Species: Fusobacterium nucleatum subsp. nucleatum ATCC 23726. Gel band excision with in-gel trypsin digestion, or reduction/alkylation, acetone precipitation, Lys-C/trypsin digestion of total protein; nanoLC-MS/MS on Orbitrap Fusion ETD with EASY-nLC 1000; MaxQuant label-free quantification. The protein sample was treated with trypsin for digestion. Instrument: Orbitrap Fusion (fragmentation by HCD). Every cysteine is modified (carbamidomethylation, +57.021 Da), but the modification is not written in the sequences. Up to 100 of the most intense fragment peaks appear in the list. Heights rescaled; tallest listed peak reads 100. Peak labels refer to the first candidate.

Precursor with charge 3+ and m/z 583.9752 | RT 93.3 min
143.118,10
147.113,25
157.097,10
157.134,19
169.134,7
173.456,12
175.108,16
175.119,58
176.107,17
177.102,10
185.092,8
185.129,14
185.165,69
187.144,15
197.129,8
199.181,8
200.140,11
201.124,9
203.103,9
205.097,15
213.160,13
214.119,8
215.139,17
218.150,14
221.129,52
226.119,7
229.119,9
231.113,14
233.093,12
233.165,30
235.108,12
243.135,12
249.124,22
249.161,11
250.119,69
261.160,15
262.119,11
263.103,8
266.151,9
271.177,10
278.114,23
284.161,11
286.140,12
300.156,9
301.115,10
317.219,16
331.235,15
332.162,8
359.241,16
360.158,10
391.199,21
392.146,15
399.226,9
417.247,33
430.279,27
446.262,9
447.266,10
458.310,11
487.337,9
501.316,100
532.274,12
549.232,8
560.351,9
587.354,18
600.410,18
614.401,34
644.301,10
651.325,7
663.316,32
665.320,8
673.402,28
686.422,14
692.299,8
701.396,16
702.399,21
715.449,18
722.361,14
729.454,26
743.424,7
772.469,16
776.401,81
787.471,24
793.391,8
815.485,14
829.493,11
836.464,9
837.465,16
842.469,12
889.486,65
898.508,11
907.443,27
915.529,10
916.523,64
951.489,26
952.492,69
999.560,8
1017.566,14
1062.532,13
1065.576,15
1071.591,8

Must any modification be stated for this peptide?
No, there is none to report.

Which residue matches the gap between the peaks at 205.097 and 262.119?
It works out to 57.022, which fits glycine (G) (residue mass 57.021).

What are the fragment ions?
175.119 -> y1 +R, 359.241 -> y3 +AI, 430.279 -> y4 +A, 501.316 -> y5 +A, 614.401 -> y6 +I, 715.449 -> y7 +T, 829.493 -> y8 +N, 916.523 -> y9 +S, 1017.566 -> y10 +T, 205.097 -> b2 +FG, 262.119 -> b3 +G, 549.232 -> b6 +ADT, 271.177 -> y2-NH3, 898.508 -> y9-H2O, 999.560 -> y10-H2O, 1071.591 -> y11-NH3, 644.301 -> b7-H2O, 177.102 -> a2, 214.119 -> int. AAA, 301.115 -> int. GGAD

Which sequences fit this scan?
FGGADTLATSNTIAAAIR, probability 0.99

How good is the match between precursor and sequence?
Error -1.1 ppm vs. calculated m/z 583.9758.